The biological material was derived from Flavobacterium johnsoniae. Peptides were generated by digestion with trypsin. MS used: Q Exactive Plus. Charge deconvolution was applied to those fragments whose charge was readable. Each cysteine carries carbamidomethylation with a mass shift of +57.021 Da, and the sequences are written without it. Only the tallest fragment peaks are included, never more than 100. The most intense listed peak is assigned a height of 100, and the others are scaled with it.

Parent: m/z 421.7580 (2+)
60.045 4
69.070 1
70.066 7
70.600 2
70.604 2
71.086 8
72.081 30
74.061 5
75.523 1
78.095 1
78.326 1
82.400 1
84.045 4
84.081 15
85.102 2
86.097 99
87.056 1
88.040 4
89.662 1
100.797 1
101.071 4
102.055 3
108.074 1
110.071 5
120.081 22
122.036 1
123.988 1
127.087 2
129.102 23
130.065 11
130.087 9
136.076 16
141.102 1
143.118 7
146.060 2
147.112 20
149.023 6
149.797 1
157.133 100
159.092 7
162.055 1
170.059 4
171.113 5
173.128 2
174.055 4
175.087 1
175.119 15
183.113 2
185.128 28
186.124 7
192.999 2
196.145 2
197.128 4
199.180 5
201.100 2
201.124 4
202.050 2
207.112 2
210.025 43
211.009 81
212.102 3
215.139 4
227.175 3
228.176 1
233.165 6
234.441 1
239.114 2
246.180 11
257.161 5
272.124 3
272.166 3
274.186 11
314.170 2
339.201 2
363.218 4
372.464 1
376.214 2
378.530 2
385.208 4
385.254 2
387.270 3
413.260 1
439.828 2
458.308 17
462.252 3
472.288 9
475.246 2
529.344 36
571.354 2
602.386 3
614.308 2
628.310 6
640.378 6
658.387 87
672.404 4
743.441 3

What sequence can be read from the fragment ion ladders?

For the precursor at m/z 421.7580 in charge state 2+, the neutral mass is 841.501 Da.

y series, read from the C-terminus, beginning at water plus a proton (19.018):
y1 175.119: +156.101 = R
y2 274.186: +99.067 = V
y3 387.270: +113.084 = L/I
y4 458.308: +71.038 = A
y5 529.344: +71.036 = A
y6 658.387: +129.043 = E
End of the y ladder to MH+: 184.12 = a gap consistent with A + L/I

b series, read from the N-terminus, beginning at a proton (1.007):
b2 185.128: +184.121 = a gap consistent with A + L/I
b3 314.170: +129.042 = E
b4 385.208: +71.038 = A

Putting the steps together: [gap 184.121]EAALVR. This is not a full sequence. I and L are not distinguished.

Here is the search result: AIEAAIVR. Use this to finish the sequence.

- AI: calculated 184.121, observed 184.121
The peptide's calculated mass is 841.502 Da.

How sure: 99%
Identified fragments: 72.08 Imm-V; 84.05 Imm-E-H2O; 86.10 Imm-L/I; 102.06 Imm-E; 157.13 a2; 175.12 y1; 185.13 b2; 257.16 y2-NH3; 272.12 internal-EAA; 274.19 y2; 314.17 b3; 385.21 b4; 387.27 y3; 458.31 y4; 529.34 y5; 640.38 y6-H2O; 658.39 y6